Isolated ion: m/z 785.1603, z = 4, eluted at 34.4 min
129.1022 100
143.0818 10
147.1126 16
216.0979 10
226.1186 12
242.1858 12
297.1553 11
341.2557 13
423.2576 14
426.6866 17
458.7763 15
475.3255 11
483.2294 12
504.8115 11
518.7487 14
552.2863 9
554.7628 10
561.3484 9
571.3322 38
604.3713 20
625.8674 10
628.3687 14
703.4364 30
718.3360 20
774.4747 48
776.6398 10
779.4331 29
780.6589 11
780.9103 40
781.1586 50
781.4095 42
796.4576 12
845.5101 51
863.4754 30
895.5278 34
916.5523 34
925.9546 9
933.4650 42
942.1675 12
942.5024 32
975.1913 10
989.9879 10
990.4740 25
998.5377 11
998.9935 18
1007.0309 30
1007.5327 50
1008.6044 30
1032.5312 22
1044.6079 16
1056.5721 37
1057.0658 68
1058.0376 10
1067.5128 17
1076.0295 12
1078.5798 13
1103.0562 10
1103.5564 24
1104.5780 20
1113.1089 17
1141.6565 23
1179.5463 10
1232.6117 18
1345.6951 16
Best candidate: QSVASMHEIAAALDKVTDEPGAAAAVETVKK, 0.90
Modified residues: none
Monoisotopic mass: 3136.6074 Da
Share of listed intensity explained: 53%
Bond coverage: 11 of 30
From protein: Uncharacterized protein (Amuc_0793, B2UQ92)
Organism: Akkermansia muciniphila
Observed mass: 3136.612 Da
Order not shown by the fragments: Q1-S2, V3-E19, T28-K30
Matched peaks:
- y1-H2O, 129.1022
- AA internal, 143.0818
- y1, 147.1126
- b2, 216.0979
- PGA internal, 226.1186
- b3-H2O, 297.1553
- y8++, 423.2576
- b8-H2O++, 426.6866
- y9++, 458.7763
- y4, 475.3255
- b9-H2O++, 483.2294
- b10-H2O++, 518.7487
- b11-NH3++, 554.7628
- y12++, 571.3322
- y5, 604.3713
- y6, 703.4364
- y7, 774.4747
- prec-H2O++++, 780.6589
- prec-NH3++++, 780.9103
- prec-NH3++++ M+1, 781.1586
- prec-NH3++++ M+2, 781.4095
- y8, 845.5101
- y9, 916.5523
- b18-NH3++, 925.9546
- b19-H2O++, 989.9879
- b19-NH3++, 990.4740
- y20-NH3++, 998.5377
- b19++, 998.9935
- y11, 1044.6079
- b21-NH3++, 1067.5128
- b21++, 1076.0295
- y12, 1141.6565
- b12-NH3, 1179.5463
Apparently also in the isolation window: KLVEGTPAVILEAVSKDEANAAK (3+, m/z 785.10): b2 242.1858, b3 341.2557, b6 628.3687, y7 718.3360, b8 796.4576, b9 895.5278, y9 933.4650, b10 1008.6044, y10 1032.5312, y12 1232.6117, y13 1345.6951

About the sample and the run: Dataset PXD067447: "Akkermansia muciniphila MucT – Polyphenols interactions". Sampled organism(s): Akkermansia muciniphila ATCC BAA-835. Sample conditions: strain: MucT (ATCC BAA-835); material: cells; medium: basal medium; treatment: vehicle control; time: 21 h. Enzymatic digestion was performed using trypsin. For these measurements the instrument was Orbitrap Exploris 480 and fragmentation was done by HCD.